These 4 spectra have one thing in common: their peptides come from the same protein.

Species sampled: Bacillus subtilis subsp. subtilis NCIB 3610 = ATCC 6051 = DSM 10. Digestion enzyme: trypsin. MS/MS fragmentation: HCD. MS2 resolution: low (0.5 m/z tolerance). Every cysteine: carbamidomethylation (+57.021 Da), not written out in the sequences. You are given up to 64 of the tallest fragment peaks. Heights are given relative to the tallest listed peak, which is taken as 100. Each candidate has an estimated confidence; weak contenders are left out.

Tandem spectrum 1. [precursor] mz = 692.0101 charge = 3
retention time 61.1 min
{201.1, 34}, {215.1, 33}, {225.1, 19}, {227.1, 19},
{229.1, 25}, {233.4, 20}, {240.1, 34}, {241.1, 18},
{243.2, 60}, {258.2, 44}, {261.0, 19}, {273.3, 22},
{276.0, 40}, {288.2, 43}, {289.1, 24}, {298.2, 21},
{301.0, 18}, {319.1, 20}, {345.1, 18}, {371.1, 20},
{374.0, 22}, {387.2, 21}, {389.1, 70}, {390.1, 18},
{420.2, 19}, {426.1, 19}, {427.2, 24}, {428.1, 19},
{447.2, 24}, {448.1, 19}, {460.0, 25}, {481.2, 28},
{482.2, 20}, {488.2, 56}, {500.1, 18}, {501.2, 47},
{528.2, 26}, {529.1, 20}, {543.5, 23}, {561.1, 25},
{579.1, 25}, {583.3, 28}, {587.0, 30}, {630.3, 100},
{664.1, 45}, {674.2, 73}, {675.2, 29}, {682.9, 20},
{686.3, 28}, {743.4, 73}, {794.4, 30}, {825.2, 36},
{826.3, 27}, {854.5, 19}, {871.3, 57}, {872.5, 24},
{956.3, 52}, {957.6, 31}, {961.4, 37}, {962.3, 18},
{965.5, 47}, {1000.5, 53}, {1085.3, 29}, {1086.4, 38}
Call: CDLVSEQELEQLENVLR - 99%
Peaks accounted for: 276.0 is b2; 288.2 is y2; 371.1 is b3-H2O; 387.2 is y3; 389.1 is b3; 390.1 is b3 isotope; 481.2 is b8(2+); 488.2 is b4; 501.2 is y4 or y8(2+); 630.3 is y5; 743.4 is y6; 794.4 is y13(2+); 961.4 is b8; 962.3 is b8 isotope; 1000.5 is y8

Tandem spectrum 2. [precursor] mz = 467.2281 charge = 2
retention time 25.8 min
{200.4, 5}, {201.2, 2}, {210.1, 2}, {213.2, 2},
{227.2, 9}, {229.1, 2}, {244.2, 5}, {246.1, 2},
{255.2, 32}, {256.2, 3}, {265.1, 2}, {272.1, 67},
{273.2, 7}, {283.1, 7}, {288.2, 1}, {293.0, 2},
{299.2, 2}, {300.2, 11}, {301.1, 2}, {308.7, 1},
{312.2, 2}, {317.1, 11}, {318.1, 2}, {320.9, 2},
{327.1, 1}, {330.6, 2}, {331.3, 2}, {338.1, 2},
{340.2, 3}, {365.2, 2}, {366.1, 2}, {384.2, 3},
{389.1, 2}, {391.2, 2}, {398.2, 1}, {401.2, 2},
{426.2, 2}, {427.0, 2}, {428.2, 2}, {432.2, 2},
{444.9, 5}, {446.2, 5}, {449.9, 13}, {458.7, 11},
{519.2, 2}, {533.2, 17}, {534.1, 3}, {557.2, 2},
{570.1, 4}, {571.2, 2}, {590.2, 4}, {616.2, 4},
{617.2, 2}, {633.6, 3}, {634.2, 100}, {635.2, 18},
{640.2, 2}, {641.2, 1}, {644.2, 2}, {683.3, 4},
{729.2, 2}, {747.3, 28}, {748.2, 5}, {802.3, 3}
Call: WLDQM(+15.99)PK - 98%
Peaks accounted for: 227.2 is y2-NH3; 244.2 is y2; 272.1 is a2; 300.2 is b2; 391.2 is y3; 519.2 is y4; 616.2 is y5-H2O; 634.2 is y5; 635.2 is y5 isotope; 747.3 is y6; 748.2 is y6 isotope

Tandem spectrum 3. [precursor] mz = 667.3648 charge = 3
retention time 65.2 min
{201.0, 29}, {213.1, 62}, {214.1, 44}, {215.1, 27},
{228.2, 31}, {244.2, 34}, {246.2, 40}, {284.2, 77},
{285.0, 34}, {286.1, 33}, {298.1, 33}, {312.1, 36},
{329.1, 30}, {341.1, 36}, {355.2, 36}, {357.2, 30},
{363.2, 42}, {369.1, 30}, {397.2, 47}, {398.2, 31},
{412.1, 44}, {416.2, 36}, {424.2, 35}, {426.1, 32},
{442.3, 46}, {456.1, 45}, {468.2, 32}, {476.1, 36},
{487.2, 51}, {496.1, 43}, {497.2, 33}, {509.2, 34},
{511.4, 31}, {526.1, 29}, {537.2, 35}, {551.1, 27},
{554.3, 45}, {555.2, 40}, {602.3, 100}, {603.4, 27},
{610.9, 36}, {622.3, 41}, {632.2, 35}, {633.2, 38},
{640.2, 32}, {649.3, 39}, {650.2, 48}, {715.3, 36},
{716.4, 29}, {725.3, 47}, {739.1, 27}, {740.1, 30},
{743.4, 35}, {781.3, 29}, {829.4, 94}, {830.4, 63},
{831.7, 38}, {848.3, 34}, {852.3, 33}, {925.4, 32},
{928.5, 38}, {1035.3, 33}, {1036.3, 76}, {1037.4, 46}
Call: IAVIVNDMSEVNIDAGLVK - 99%
Peaks accounted for: 246.2 is y2; 284.2 is b3; 369.1 is a4; 397.2 is b4; 416.2 is y4; 487.2 is y5; 537.2 is b10(2+); 602.3 is y6; 603.4 is y6 isotope; 715.3 is y7; 725.3 is b7; 829.4 is y8; 830.4 is y8 isotope; 928.5 is y9

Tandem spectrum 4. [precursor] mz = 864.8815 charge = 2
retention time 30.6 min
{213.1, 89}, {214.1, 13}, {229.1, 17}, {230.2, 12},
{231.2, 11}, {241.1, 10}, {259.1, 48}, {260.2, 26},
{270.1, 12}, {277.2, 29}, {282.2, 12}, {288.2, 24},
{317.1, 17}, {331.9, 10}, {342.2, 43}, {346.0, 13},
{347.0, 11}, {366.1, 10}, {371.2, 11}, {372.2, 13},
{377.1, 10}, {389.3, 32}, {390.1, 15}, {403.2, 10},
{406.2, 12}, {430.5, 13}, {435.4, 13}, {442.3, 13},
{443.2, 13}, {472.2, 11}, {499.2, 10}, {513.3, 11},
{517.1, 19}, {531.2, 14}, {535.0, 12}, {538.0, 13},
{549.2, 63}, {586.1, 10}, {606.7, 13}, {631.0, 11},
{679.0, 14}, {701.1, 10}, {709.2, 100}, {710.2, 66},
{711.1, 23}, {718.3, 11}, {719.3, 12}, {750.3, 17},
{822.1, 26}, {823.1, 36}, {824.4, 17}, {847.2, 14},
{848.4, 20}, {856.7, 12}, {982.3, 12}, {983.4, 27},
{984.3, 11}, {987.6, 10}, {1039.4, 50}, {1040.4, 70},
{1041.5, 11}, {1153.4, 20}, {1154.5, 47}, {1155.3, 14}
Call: LVEM(+15.99)SNGCICCTLR - 99%
Peaks accounted for: 213.1 is b2; 270.1 is y2-H2O; 288.2 is y2; 342.2 is b3; 371.2 is y3-H2O; 372.2 is y3-NH3; 389.3 is y3; 531.2 is y4-H2O; 549.2 is y4; 709.2 is y5; 982.3 is y7; 1039.4 is y8; 1153.4 is y9

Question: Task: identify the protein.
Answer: Zinc chaperone YciC (yciC, P94400).

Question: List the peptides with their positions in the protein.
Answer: IAVIVNDMSEVNIDAGLVK (33-51), LVEMSNGCICCTLR (63-76), CDLVSEQELEQLENVLR (185-201), WLDQMPK (278-284).

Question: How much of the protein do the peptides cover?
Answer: Of 397 residues, they cover 57 (14%).